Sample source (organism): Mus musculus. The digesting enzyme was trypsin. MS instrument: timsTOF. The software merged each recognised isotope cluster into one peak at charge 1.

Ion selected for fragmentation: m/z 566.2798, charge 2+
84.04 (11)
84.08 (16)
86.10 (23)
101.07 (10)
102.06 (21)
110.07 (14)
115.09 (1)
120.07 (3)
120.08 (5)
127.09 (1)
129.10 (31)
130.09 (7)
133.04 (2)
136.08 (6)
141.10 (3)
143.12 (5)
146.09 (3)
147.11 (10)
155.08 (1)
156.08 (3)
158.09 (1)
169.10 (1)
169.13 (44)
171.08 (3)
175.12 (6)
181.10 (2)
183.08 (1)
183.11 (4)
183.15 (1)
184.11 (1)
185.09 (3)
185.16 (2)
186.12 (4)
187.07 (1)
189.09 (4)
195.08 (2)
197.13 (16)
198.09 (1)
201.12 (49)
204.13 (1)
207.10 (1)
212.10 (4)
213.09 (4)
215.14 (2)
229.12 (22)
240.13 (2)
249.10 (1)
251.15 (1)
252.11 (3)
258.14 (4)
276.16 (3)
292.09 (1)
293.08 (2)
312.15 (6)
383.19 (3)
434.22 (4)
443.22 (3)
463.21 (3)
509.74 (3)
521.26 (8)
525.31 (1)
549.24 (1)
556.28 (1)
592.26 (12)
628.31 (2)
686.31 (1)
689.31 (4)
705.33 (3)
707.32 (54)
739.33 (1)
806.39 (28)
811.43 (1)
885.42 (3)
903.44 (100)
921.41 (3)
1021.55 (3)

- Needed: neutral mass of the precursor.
  The m/z less the proton mass (1.00728), all multiplied by 2, is 1130.545 Da.

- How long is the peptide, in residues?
  11 residues long.

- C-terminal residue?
  Lysine, written K.

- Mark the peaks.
  84.04 imm E-H2O
84.08 imm K-NH3
102.06 imm E
129.10 y1-H2O+
130.09 y1-NH3+
147.11 y1+
169.13 int PV-CO
187.07 int DA
197.13 int PV
201.12 a2+
229.12 b2+
258.14 y2-H2O+
276.16 y2+
312.15 int PVD
383.19 int PVDA
434.22 y4+
443.22 y9-H2O++
521.26 y5+
689.31 y7-H2O+
707.32 y7+
806.39 y8+
885.42 y9-H2O+
903.44 y9+

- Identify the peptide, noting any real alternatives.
  VEPVDASGTEK, probability 0.99

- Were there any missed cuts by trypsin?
  It has none.

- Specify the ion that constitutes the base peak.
  The annotation at m/z 903.44 is y9+, which stands for the last 9 residues (PVDASGTEK), charge 1+.

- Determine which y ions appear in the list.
  y1, y2, y4, y5, y7, y8 and y9.

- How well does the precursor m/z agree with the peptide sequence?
  Theory gives m/z 566.2800; the error is then -0.4 ppm.